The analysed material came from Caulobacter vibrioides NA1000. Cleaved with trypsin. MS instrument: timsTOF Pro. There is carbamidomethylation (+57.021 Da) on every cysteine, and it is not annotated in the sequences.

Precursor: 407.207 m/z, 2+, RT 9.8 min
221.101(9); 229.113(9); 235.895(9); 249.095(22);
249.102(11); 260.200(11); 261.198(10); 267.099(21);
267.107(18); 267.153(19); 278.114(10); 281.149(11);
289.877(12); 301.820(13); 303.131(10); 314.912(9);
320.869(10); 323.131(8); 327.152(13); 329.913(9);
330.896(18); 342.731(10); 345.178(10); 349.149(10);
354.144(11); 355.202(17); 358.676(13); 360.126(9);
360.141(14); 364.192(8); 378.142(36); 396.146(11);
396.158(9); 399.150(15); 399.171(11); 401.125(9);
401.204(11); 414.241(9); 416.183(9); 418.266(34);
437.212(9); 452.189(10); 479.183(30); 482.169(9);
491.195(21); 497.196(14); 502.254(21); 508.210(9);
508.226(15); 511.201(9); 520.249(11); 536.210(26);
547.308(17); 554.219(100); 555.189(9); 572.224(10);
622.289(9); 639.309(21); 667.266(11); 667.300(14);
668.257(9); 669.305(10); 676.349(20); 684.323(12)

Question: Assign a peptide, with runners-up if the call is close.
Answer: HEETGLK (secure)

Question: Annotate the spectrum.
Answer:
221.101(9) unknown; 229.113(9) unknown; 235.895(9) unknown; 249.095(22) b2-H2O;
249.102(11) b4++; 260.200(11) y2; 261.198(10) unknown; 267.099(21) unknown;
267.107(18) b2; 267.153(19) unknown; 278.114(10) unknown; 281.149(11) unknown;
289.877(12) unknown; 301.820(13) unknown; 303.131(10) unknown; 314.912(9) unknown;
320.869(10) unknown; 323.131(8) unknown; 327.152(13) unknown; 329.913(9) unknown;
330.896(18) unknown; 342.731(10) unknown; 345.178(10) unknown; 349.149(10) unknown;
354.144(11) unknown; 355.202(17) unknown; 358.676(13) unknown; 360.126(9) unknown;
360.141(14) EET internal; 364.192(8) unknown; 378.142(36) b3-H2O; 396.146(11) b3;
396.158(9) unknown; 399.150(15) unknown; 399.171(11) unknown; 401.125(9) unknown;
401.204(11) ETGL internal; 414.241(9) unknown; 416.183(9) unknown; 418.266(34) y4;
437.212(9) unknown; 452.189(10) unknown; 479.183(30) b4-H2O; 482.169(9) unknown;
491.195(21) unknown; 497.196(14) b4; 502.254(21) unknown; 508.210(9) unknown;
508.226(15) unknown; 511.201(9) unknown; 520.249(11) unknown; 536.210(26) b5-H2O;
547.308(17) y5; 554.219(100) b5; 555.189(9) unknown; 572.224(10) unknown;
622.289(9) unknown; 639.309(21) a6; 667.266(11) unknown; 667.300(14) b6;
668.257(9) unknown; 669.305(10) unknown; 676.349(20) y6; 684.323(12) unknown